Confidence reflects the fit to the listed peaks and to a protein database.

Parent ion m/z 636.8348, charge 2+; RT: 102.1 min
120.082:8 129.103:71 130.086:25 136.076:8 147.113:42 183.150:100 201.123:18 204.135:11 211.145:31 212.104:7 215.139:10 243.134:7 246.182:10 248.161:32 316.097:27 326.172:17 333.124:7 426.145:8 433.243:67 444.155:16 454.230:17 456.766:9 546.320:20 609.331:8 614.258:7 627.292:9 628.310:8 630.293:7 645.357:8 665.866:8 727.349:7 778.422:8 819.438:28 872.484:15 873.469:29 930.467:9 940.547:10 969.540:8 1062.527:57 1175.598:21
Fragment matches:
mz,ion
129.103,y1-H2O
130.086,y1-NH3
147.113,y1
183.150,a2
211.145,b2
248.161,y2
326.172,b3
433.243,y4
454.230,b4
546.320,y5
614.258,b5
628.310,parent-NH3²⁺
727.349,b6
819.438,y7
930.467,y8-NH3
1062.527,y9
1175.598,y10
Peptide: PLDQC(+57.02)LIGQTK
Assignment confidence: near certain, 99%
Could also be: n/a
Calculated mass: 1271.6544 Da | Error: +0.5 ppm | Matched intensity: 69% | Source protein: Tyrosine-protein phosphatase non-receptor type 13 (PTPN13, Q12923)

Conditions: organism=Homo sapiens. Which fragmentation method? HCD.